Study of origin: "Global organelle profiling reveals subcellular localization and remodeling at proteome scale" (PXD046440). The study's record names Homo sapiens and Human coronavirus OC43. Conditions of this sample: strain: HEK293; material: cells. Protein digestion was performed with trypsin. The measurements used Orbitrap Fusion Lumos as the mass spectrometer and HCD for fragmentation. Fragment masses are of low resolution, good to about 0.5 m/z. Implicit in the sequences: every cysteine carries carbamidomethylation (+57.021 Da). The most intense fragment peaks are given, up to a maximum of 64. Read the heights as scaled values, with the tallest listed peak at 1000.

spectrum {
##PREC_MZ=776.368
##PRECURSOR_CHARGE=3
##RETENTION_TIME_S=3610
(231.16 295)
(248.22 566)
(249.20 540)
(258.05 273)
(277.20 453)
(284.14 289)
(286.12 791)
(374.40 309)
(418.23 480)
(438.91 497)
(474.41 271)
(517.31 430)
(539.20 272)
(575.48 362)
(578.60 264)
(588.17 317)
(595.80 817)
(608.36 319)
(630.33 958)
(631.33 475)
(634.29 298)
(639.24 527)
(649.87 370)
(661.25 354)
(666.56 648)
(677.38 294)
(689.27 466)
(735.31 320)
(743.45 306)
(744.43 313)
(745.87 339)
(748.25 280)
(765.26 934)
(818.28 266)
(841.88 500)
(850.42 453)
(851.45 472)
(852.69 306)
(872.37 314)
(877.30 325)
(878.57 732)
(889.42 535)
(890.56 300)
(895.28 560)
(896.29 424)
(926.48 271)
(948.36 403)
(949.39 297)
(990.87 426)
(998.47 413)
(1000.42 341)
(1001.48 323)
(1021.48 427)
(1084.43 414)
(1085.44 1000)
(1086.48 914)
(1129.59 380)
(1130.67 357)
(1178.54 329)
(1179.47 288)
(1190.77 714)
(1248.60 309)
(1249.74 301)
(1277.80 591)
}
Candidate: REFEDAFPADFIAEGIDQTR
Probability: 99%
Formula: C103H151N27O35
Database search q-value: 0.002
Source protein: Isoleucine--tRNA ligase, cytoplasmic (IARS1, P41252)
Position in protein: 546-565
Species: Homo sapiens
Observed mass: 2326.082 Da
Residues whose order the peaks leave open: R1-E2, E4-D5, P8-D10, F11-I12, G15-R20
Explained peaks: 258.05 a2 or y2-H2O; 286.12 b2; 575.48 y10++; 677.38 b5; 689.27 y6; 748.25 b6; 818.28 y7; 889.42 y8; 890.56 y8 isotope; 895.28 b7; 948.36 y17++; 1021.48 y18++; 1178.54 b10; 1179.47 b10 isotope